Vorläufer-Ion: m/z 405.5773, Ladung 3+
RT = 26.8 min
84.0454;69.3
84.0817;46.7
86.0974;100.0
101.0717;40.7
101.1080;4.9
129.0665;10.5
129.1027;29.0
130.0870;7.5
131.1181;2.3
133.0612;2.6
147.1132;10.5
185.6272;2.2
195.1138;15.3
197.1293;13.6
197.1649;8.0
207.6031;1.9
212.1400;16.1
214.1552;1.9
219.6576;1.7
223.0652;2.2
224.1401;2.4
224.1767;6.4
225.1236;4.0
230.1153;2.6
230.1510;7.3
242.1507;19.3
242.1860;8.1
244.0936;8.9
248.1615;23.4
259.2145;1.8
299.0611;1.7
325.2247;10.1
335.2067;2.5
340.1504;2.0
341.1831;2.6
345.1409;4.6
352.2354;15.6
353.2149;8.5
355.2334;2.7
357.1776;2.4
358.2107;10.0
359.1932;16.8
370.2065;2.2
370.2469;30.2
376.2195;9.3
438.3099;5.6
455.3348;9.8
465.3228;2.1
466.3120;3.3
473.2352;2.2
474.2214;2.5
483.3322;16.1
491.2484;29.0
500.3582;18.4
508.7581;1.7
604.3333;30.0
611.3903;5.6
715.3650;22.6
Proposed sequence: KLQLQLDQTK
Match probability: 99%
Could also be: none
PTMs: none
Theoretical neutral mass: 1213.7030 Da
Mass error: +5.8 ppm
Intensity explained: 81%
Bonds covered: 8 of 9
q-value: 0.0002
Protein: PH domain-containing protein DDB_G0275795 (DDB_G0275795, Q1ZXL0)
Protein's organism: Dictyostelium discoideum
Neutral mass: 1213.710 Da
Order taken from the database: K1-L2
Annotated peaks:
ion	m/z
y1 +K	147.1132
y2 +T	248.1615
y3 +Q	376.2195
y4 +D	491.2484
y5 +L	604.3333
b2 +KL	242.1860
b3 +Q	370.2469
b3++	185.6272
b4 +L	483.3322
b5 +Q	611.3903
y1-H2O	129.1027
y1-NH3	130.0870
y2-H2O	230.1510
y3-H2O	358.2107
y3-NH3	359.1932
y4-H2O	473.2352
y4-NH3	474.2214
y6-NH3	715.3650
b2-H2O	224.1767
b3-H2O	352.2354
b4-H2O	465.3228
a1	101.1080
a4	455.3348
internal-LQ-CO	214.1552
internal-QT	230.1153
internal-LQ	242.1507
internal-DQ	244.0936
internal-DQT	345.1409
internal-LQL	355.2334
internal-QLD	357.1776
Imm-Q-NH3	84.0454
Imm-K-NH3	84.0817
Imm-L/I	86.0974
Imm-Q	101.0717

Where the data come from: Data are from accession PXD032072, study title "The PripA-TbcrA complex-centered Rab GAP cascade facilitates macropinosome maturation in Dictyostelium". The sample was obtained from Dictyostelium discoideum. The protease used was trypsin. Peptides were fragmented with HCD and the spectra were recorded on Q Exactive.